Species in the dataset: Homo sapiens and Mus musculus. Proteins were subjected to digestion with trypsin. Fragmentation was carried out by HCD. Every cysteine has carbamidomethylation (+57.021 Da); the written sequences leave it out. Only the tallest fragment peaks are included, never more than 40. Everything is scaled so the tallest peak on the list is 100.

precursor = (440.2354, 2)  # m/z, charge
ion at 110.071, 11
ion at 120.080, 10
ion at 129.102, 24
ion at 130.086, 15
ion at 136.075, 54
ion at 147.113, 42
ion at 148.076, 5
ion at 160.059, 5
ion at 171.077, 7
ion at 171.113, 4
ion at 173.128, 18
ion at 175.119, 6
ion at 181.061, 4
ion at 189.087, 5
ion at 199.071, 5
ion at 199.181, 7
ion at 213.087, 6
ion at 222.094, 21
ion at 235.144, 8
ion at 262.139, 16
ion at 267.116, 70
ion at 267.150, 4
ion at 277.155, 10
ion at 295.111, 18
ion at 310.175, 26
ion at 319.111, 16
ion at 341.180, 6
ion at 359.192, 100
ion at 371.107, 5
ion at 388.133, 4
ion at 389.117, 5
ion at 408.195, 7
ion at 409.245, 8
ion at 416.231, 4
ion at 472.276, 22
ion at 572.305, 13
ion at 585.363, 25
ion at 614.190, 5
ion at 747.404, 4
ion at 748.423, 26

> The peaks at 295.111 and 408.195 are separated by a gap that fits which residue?
The gap amounts to 113.084; the matching residue is leucine or isoleucine (L/I) at residue mass 113.084.

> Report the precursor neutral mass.
First m/z − 1.00728, then × 2: 878.456 Da.

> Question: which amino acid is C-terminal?
Lysine, i.e. K.

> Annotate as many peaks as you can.
147.113 is y1+ | 262.139 is y2+ | 359.192 is y3+ | 472.276 is y4+ | 585.363 is y5+ | 748.423 is y6+ | 295.111 is b2+ | 408.195 is b3+ | 129.102 is y1-H2O+ | 130.086 is y1-NH3+ | 341.180 is y3-H2O+ | 267.116 is a2+ | 213.087 is int PD | 277.155 is int YL | 136.075 is Y immonium

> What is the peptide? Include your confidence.
MYLLPDK (99%)

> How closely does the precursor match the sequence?
The error is -1.1 ppm, given a calculated m/z of 440.2359.